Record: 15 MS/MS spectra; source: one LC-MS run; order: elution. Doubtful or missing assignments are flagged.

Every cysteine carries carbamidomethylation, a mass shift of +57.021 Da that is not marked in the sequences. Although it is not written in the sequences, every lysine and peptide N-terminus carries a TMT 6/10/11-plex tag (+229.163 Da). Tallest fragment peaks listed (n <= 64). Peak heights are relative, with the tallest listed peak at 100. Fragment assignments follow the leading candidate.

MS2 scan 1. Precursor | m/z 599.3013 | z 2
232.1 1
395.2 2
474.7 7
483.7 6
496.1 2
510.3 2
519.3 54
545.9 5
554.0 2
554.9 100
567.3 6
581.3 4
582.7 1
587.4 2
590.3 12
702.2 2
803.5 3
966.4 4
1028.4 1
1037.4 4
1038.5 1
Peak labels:
  232.1 y3
  395.2 y4
  567.3 y6
  590.3 p-H2O++
  803.5 b6
  966.4 b7
  1037.4 b8
  1038.5 b8 iso1
Proposed sequence: NEGTATYAAA
P(correct): 0.90
Not ruled out: -

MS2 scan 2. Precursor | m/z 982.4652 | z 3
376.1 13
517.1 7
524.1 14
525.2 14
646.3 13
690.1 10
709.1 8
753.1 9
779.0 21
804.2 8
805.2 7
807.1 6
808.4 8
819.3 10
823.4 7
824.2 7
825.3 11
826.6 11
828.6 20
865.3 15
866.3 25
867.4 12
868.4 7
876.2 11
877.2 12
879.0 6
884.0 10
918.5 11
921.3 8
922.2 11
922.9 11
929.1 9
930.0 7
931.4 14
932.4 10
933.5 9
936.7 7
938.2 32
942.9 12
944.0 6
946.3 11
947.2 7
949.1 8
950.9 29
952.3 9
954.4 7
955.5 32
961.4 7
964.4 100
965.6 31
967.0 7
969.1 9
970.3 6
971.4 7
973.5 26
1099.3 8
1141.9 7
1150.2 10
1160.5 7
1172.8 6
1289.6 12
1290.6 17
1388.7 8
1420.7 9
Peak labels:
  517.1 y5
  646.3 y6
  690.1 b4
  779.0 b11++
  819.3 b12-H2O++
  828.6 b12++
  876.2 b5
  879.0 b13++
  931.4 y9
  932.4 y9 iso1
  942.9 b14++
  1150.2 b18++
  1289.6 y12
  1388.7 y13
Proposed sequence: CNGEWVSQNDHVTQEGLDEATGLR as its M+1 isotope
P(correct): 0.90
Not ruled out: -

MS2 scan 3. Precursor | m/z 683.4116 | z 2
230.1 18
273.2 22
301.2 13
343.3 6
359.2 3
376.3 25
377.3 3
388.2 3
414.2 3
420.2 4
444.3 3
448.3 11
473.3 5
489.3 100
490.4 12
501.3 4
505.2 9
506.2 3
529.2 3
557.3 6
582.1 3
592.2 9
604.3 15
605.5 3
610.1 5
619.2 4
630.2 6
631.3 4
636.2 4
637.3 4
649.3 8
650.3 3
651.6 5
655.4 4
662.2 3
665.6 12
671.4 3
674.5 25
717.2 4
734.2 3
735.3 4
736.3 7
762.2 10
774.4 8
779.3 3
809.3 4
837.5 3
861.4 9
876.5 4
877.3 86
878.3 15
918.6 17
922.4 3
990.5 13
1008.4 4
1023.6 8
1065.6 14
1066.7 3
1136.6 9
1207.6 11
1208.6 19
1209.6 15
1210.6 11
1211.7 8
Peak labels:
  273.2 a1
  301.2 b1
  376.3 y1
  377.3 y1 iso1
  420.2 a2
  448.3 b2
  489.3 y2
  490.4 y2 iso1
  505.2 b3
  506.2 b3 iso1
  592.2 b4
  604.3 y3
  605.5 y3 iso1
  649.3 b5
  650.3 b5 iso1
  674.5 p-H2O++
  762.2 b6
  774.4 y5
  861.4 y6
  877.3 b7
  878.3 b7 iso1
  918.6 y7
  990.5 b8
  1065.6 y8
  1066.7 y8 iso1
Proposed sequence: AFGSGIDIK
P(correct): 0.99
Not ruled out: -

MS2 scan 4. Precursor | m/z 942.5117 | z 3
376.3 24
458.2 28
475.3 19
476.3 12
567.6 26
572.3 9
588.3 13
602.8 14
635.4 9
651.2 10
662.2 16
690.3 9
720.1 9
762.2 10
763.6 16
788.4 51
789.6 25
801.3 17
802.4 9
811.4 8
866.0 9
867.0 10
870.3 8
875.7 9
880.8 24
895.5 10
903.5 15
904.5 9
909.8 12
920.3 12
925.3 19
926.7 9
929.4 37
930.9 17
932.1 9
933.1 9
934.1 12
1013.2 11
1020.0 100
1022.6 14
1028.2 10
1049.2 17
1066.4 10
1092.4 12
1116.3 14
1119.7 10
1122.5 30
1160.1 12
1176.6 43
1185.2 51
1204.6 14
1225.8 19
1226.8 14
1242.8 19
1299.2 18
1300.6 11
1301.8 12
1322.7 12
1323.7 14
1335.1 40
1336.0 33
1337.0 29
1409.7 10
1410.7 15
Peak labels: -
Proposed sequence: no confident match

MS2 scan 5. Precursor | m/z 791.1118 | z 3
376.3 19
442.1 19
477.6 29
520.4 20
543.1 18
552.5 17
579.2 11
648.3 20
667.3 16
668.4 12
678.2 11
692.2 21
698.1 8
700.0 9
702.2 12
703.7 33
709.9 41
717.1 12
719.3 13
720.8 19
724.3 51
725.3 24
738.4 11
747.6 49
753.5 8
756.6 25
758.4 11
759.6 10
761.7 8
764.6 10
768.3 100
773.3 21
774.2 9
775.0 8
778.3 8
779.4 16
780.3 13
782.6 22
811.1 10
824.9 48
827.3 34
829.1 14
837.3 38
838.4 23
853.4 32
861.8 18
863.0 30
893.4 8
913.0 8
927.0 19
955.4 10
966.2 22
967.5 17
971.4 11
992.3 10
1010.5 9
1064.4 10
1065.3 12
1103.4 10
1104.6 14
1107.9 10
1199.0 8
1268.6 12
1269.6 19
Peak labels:
  376.3 y1
  520.4 y3
  667.3 y4
  702.2 b5
  703.7 b12++
  724.3 y5
  725.3 y5 iso1
  768.3 b13++
  824.9 b14++
  837.3 y6
  838.4 y6 iso1
  853.4 b15++
  971.4 b8
  1103.4 y8
  1268.6 b11
Proposed sequence: AICAGPTALLAHEIGFGSK
P(correct): 0.99
Not ruled out: -

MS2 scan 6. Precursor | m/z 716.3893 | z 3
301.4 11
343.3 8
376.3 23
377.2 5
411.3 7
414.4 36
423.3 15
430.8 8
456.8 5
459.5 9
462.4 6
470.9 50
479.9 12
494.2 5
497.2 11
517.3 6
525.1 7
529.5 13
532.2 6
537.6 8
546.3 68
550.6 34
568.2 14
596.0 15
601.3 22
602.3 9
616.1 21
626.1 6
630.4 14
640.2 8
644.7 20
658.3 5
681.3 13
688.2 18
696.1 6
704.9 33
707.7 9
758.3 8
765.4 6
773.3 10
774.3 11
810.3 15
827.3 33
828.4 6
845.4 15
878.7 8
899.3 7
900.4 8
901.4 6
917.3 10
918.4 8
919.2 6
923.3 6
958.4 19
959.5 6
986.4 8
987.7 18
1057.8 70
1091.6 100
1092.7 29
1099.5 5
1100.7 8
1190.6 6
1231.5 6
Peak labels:
  301.4 y3++
  343.3 b1
  376.3 y1
  377.2 y1 iso1
  430.8 y6++
  459.5 y7++
  550.6 b9++
  568.2 a4
  601.3 y3
  602.3 y3 iso1
  616.1 b10++
  644.7 b11++
  658.3 y4
  688.2 b12++
  773.3 y5
  774.3 b14++
  845.4 y15-H2O++
  899.3 y7-H2O
  900.4 y7-NH3
  901.4 y7-NH3 iso1
  917.3 y7
  918.4 y7 iso1
  986.4 b8
  1099.5 b9
Proposed sequence: LPVGGFADLMGSN[Deamidated]GPQK
P(correct): 0.85
Not ruled out: none of these (confidence 0.15)

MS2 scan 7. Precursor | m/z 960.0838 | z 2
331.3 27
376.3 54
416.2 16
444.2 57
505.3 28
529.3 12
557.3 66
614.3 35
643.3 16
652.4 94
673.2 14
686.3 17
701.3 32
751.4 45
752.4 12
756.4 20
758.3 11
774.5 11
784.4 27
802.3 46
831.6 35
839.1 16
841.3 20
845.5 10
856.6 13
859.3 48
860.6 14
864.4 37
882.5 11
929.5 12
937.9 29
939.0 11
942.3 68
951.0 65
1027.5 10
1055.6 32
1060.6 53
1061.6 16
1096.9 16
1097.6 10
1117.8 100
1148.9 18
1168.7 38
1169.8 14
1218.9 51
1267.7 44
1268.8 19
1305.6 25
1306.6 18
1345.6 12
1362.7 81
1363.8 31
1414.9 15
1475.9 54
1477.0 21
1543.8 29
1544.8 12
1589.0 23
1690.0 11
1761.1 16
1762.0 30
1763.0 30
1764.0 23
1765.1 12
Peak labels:
  331.3 b1
  376.3 y1
  416.2 a2
  444.2 b2
  505.3 y2
  529.3 a3
  557.3 b3
  614.3 b4
  652.4 y3
  701.3 b5
  751.4 y4
  752.4 y4 iso1
  774.5 a6
  784.4 b6-H2O
  802.3 b6
  864.4 y5
  951.0 p-H2O++
  1055.6 b9
  1060.6 y7
  1061.6 y7 iso1
  1117.8 y8
  1168.7 b10
  1169.8 b10 iso1
  1267.7 b11
  1268.8 b11 iso1
  1305.6 y10
  1306.6 y10 iso1
  1362.7 y11
  1363.8 y11 iso1
  1414.9 b12
  1475.9 y12
  1477.0 y12 iso1
  1543.8 b13
  1544.8 b13 iso1
  1589.0 y13
Proposed sequence: TILGSTGPVLVFEK
P(correct): 0.99
Not ruled out: -

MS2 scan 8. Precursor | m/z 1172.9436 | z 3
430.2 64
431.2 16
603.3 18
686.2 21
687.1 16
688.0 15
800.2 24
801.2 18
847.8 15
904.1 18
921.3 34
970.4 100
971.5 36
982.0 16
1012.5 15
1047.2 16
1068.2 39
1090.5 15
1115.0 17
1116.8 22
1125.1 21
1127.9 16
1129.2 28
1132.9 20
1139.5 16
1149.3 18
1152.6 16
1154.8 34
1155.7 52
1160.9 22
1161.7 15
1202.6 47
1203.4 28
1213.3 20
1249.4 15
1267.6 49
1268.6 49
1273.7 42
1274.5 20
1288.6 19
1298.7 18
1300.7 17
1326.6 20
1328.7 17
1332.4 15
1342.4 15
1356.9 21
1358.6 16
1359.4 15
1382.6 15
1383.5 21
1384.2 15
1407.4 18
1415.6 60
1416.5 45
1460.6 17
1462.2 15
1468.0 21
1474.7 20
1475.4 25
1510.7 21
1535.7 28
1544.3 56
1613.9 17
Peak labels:
  430.2 y4
  431.2 y4 iso1
  800.2 b6
  921.3 y9
  970.4 b8
  971.5 b8 iso1
  1125.1 y24++
  1154.8 b10
  1202.6 y12
  1203.4 y12 iso1
  1267.6 b11
  1268.6 b11 iso1
  1273.7 y27++ or y13
  1358.6 y29++
  1382.6 b12
  1415.6 b28++
  1544.3 b31++
Proposed sequence: VSTSPVGLPSIDPSGSSPSSSSAPLASFSGIPGTR as its M+1 isotope
P(correct): 0.90
Not ruled out: -

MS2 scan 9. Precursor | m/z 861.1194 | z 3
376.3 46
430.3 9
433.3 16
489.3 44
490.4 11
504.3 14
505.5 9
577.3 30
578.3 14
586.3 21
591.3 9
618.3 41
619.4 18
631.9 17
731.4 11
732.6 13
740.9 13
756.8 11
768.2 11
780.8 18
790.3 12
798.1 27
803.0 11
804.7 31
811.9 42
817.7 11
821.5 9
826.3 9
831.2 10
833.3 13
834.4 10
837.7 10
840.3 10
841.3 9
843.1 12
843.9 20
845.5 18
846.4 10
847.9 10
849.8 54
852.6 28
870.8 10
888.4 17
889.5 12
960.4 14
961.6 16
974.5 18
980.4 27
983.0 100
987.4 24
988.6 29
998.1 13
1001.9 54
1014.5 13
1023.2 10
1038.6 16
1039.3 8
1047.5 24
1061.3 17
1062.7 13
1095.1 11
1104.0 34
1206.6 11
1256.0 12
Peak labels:
  376.3 y1
  430.3 b2
  489.3 y2
  490.4 y2 iso1
  577.3 b3
  578.3 b3 iso1
  618.3 y3
  619.4 y3 iso1
  731.4 y4
  740.9 y10++
  798.1 y11++
  845.5 y5
  846.4 y5 iso1
  960.4 y6
  983.0 b15++
  987.4 b7
  1104.0 b17++
Proposed sequence: SLFPDVVNCMQTDNLELK
P(correct): 0.99
Not ruled out: -

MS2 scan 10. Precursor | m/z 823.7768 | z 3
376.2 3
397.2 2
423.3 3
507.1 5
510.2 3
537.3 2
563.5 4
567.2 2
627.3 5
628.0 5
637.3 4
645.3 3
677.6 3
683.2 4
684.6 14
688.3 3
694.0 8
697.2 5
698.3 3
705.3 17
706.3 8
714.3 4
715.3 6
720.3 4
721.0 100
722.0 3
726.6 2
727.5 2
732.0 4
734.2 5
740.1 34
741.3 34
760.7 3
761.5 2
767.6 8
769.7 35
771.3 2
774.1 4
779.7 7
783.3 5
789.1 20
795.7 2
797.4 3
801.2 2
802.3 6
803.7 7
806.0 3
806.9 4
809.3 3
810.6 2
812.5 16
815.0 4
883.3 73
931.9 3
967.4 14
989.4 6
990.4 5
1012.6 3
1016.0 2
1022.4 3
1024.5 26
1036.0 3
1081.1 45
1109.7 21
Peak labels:
  423.3 y4
  537.3 y5
  684.6 b9++
  705.3 y7
  706.3 y7 iso1
  741.3 b10++
  769.7 b11++
  771.3 b4
  883.3 b13++
  967.4 b15++
  989.4 y10
  1012.6 b6
  1024.5 b16++
Proposed sequence: FQEHLQLQNLGINPANIGFS
P(correct): 0.99
Not ruled out: -

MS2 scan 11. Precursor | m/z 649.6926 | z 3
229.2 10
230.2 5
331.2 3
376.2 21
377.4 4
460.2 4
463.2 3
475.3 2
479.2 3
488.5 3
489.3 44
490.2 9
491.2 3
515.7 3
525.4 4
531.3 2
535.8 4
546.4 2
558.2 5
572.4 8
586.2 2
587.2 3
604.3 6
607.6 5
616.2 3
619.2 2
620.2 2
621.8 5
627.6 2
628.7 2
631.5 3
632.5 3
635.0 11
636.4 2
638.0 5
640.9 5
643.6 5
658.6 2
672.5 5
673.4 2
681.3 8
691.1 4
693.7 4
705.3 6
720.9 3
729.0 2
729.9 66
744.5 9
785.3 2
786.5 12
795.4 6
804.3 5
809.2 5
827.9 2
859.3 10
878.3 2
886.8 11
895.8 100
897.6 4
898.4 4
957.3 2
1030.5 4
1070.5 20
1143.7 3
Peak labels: -
Proposed sequence: unassigned

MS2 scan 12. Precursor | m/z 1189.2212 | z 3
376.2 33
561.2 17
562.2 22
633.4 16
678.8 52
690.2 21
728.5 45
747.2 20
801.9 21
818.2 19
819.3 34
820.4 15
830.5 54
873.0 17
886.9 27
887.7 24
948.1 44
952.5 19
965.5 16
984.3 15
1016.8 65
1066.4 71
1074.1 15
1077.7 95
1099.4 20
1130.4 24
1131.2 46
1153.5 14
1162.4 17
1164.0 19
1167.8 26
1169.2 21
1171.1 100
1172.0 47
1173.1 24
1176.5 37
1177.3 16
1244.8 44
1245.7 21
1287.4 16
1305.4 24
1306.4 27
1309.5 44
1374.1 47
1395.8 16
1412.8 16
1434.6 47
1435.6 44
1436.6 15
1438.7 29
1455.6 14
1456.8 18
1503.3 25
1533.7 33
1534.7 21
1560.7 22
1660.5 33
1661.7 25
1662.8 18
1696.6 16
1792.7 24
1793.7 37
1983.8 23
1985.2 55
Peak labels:
  561.2 y5
  678.8 b10++
  690.2 y6
  728.5 b11++
  801.9 b12++
  819.3 y7
  820.4 y7 iso1
  830.5 b13++
  886.9 b14++
  948.1 y8
  952.5 b15++
  984.3 b6
  1016.8 b16++
  1066.4 b17++
  1099.4 b7
  1131.2 b18++
  1176.5 y10
  1177.3 y10 iso1
  1287.4 y11-H2O
  1305.4 y11
  1309.5 b21++
  1374.1 b22++
  1434.6 y12
  1435.6 y12 iso1
  1438.7 b23++
  1455.6 b11
  1503.3 b24++
  1533.7 y13
  1534.7 y13 iso1
  1560.7 b25++
  1660.5 b27++
  1696.6 b28++
  1793.7 y15
Proposed sequence: LEHEVFDAGEVFGIMQ[Deamidated]VEEVEEEEDEAAR
P(correct): 0.95
Not ruled out: -

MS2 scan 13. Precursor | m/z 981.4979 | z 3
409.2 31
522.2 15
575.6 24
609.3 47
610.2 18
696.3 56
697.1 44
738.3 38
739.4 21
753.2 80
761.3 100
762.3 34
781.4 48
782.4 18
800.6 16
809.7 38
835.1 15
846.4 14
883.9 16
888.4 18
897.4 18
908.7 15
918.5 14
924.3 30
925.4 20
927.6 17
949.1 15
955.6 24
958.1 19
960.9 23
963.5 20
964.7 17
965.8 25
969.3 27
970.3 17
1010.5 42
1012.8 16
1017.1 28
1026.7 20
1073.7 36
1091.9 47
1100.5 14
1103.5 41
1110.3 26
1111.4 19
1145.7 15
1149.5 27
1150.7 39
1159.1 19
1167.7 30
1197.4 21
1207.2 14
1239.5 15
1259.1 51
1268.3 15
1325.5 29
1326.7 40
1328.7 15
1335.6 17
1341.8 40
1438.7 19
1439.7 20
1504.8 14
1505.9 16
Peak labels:
  409.2 y3
  522.2 y4
  609.3 y5
  610.2 y5 iso1
  738.3 y6
  739.4 y6 iso1
  753.2 b12++
  761.3 b5
  762.3 b5 iso1
  800.6 b13-H2O++
  809.7 b13++
  897.4 y16++
  924.3 y7
  925.4 y7 iso1
  969.3 b7-NH3
  970.3 b7-NH3 iso1
  1091.9 y19++
  1103.5 b18++
  1110.3 y9
  1111.4 y9 iso1
  1149.5 b8
  1167.7 b19++
  1325.5 y11
  1438.7 y12
  1439.7 y12 iso1
  1504.8 b12
  1505.9 b12 iso1
Proposed sequence: LTSTEPQYGQGILSQDAWESLFSR
P(correct): 0.90
Not ruled out: -

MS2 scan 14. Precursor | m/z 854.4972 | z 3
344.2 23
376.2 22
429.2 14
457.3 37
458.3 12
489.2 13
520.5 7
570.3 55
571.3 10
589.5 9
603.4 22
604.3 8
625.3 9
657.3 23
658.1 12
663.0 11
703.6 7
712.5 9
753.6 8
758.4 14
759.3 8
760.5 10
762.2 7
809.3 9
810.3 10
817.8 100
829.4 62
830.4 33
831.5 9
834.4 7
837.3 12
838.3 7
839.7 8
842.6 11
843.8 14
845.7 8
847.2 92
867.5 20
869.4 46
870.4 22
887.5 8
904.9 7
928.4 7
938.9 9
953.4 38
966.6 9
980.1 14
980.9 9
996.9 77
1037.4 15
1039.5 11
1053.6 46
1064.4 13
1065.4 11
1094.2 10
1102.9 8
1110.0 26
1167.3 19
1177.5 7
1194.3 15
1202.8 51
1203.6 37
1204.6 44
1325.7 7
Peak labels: -
Proposed sequence: no peptide assigned

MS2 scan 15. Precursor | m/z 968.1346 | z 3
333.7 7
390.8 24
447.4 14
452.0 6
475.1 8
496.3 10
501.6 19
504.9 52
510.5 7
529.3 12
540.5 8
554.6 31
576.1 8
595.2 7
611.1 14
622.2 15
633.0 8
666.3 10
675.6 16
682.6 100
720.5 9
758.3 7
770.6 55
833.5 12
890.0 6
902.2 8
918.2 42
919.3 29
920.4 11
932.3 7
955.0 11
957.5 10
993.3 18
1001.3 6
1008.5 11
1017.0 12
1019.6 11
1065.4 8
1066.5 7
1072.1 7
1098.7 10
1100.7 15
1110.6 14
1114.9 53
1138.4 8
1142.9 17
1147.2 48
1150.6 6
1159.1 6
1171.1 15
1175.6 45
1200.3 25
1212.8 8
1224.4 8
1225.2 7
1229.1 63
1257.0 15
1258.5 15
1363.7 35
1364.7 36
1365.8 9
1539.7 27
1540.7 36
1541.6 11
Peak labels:
  510.5 b7++
  595.2 y4
  633.0 b9++
  682.6 b10++
  720.5 b4
  770.6 y12++
  833.5 b5
  918.2 y7
  919.3 y7 iso1
  993.3 b15++
  1019.6 b7
  1065.4 y8
  1066.5 y8 iso1
  1150.6 b8
  1363.7 b10
  1539.7 y12
Proposed sequence: VDYILSVMNVPDFDFPPEFYEH
P(correct): 0.90
Not ruled out: -

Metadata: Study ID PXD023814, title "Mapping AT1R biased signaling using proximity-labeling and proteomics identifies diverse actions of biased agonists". Origin (species): Homo sapiens. The digestion used trypsin. Fragmentation technique: CID. Expect fragment mass errors of up to 0.5 m/z.